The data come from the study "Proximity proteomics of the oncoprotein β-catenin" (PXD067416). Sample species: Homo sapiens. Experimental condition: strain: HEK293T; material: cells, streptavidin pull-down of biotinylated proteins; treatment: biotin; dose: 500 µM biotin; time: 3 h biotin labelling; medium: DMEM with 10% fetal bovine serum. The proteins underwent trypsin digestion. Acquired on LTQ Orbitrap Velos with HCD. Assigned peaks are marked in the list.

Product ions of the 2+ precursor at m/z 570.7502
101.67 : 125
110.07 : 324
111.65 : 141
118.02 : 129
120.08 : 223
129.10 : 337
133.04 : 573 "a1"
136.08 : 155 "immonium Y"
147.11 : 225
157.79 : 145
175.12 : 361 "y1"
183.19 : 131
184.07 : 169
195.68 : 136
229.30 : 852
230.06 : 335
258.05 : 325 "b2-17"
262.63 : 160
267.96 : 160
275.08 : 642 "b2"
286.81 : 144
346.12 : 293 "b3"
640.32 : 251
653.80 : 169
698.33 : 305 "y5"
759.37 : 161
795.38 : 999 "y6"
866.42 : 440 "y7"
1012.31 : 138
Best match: C(cam)NAPYC(cam)SLR
Probability correct: 99%
Modifications: carbamidomethylation on C1 and carbamidomethylation on C6; Elemental formula: C46H73N15O15S2; Precursor error: +0.6 ppm; Intensity explained: 48%; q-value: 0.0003; Protein match: Zinc finger HIT domain-containing protein 2 (ZNHIT2, Q9UHR6); Protein's organism: Homo sapiens; Residues the ladder does not order: C1-N2, Y5-L8